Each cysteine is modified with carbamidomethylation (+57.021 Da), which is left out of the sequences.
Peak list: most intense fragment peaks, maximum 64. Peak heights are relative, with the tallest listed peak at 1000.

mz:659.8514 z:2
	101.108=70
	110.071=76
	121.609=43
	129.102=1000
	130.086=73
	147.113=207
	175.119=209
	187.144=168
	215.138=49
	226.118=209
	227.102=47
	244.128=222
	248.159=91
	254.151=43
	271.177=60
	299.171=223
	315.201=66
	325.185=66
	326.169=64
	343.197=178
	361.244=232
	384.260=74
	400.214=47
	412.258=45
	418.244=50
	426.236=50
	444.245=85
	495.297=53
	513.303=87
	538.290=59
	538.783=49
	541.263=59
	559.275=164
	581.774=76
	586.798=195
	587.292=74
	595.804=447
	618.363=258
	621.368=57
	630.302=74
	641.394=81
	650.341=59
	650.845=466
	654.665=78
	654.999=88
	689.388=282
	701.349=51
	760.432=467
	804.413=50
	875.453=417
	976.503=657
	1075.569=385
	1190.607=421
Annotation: 101.108 a1, 129.102 y1-H2O, 130.086 y1-NH3, 147.113 y1, 226.118 b2-H2O, 227.102 b2-NH3, 244.128 b2, 315.201 a3, 325.185 b3-H2O, 326.169 b3-NH3, 343.197 b3, 418.244 y3, 426.236 b4-H2O, 444.245 b4, 538.290 y10(2+), 541.263 b5-H2O, 559.275 b5, 586.798 b11(2+), 587.292 y11-NH3(2+), 595.804 y11(2+), 618.363 y5, 630.302 b6, 650.845 precursor-H2O(2+), 689.388 y6, 701.349 b7, 760.432 y7, 875.453 y8, 976.503 y9, 1075.569 y10, 1190.607 y11
Interpretation: KDVTDAASIRDK, firm
Modified residues: none; Elemental formula: C54H95N17O21; Calculated monoisotopic mass: 1317.6888 Da; Intensity explained: 77%; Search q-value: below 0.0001; Protein: Microtubule-actin cross-linking factor 1 (A0A7M7Q4I4); Residues: 4832-4843; Protein's organism: Nasonia vitripennis

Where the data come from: Origin (species): Nasonia vitripennis. Protein cleavage by trypsin. For these measurements the instrument was Q Exactive HF.